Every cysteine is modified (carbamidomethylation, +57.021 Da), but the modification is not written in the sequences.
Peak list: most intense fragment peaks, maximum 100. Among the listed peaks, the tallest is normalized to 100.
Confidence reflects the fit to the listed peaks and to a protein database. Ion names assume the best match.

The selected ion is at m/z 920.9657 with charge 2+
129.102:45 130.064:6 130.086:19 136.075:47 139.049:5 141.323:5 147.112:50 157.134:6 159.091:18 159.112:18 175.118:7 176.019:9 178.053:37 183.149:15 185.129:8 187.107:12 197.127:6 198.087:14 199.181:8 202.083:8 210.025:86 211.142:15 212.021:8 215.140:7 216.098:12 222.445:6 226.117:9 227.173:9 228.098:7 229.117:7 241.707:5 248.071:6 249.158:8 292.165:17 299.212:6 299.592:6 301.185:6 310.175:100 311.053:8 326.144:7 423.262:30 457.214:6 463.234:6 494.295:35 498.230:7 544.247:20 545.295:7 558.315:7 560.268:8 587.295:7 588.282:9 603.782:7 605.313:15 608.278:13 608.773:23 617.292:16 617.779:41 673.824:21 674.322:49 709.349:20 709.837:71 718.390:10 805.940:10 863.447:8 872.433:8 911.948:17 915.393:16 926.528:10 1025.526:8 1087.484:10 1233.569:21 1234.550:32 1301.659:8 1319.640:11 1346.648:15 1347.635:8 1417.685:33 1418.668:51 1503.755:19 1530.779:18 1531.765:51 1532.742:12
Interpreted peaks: 129.102 [y1-H2O] | 130.086 [y1-NH3] | 136.075 [imm(Y)] | 147.112 [y1] | 157.134 [internal IA-CO] | 185.129 [internal IA] | 229.117 [internal DI] | 292.165 [y2-H2O] | 310.175 [y2] | 423.262 [y3] | 494.295 [y4] | 544.247 [b9^2] | 608.773 [b10-H2O^2] | 617.779 [b10^2] | 674.322 [b11^2] | 709.837 [b12^2] | 805.940 [y13^2] | 863.447 [y14^2] | 911.948 [parent-H2O^2] | 915.393 [b7] | 926.528 [y8] | 1087.484 [b9] | 1234.550 [b10] | 1319.640 [a11] | 1347.635 [b11] | 1418.668 [b12] | 1503.755 [a13] | 1531.765 [b13]
Top candidate: N[Deamidated]DIHRYDATFIAIYK
Assignment confidence: 98%
Other contenders: none
Molecular formula: C85H125N21O25
Explained intensity: 55%
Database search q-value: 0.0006
Residues whose order the peaks leave open: I3-D7, A8-T9

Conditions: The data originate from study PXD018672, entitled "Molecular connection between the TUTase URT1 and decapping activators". Derived from Arabidopsis thaliana. Protease for the digest: trypsin.